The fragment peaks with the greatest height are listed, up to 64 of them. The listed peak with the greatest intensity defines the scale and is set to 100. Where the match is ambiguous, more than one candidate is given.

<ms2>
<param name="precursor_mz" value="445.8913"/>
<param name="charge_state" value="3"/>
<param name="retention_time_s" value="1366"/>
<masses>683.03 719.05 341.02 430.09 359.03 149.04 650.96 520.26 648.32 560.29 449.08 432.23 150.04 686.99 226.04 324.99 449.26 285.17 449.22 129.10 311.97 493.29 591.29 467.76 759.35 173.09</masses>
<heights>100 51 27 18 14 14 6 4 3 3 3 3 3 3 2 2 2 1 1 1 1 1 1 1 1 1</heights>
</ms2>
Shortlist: {"RQFQQGAAGNMK": 0.90}
Modifications: none; Error: +0.5 ppm; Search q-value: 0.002; Protein match: Signal recognition particle subunit SRP54 (SRP54, P61011); Location: 485-496; Species: Homo sapiens; Neutral mass: 1334.652 Da
Fragment annotation:
- 129.10: y1-H2O
- 285.17: b2
- 432.23: b3
- 449.22: y4
- 520.26: y5
- 560.29: b4
- 591.29: y6
- 648.32: y7
- 759.35: y8-NH3

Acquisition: Biological source: Homo sapiens. HLA class I immunopeptidomics of primary colorectal tumours was combined with matched RNA-seq. The aim was to find tumour-associated and aberrantly expressed tumour-specific antigens, and to test whether microsatellite-stable tumours are antigen poor compared with microsatellite-unstable ones. Each tumour gave one immunoprecipitation, injected twice. Was there a digestion step? No, the peptides were measured without protease treatment. Measured on Orbitrap Ascend.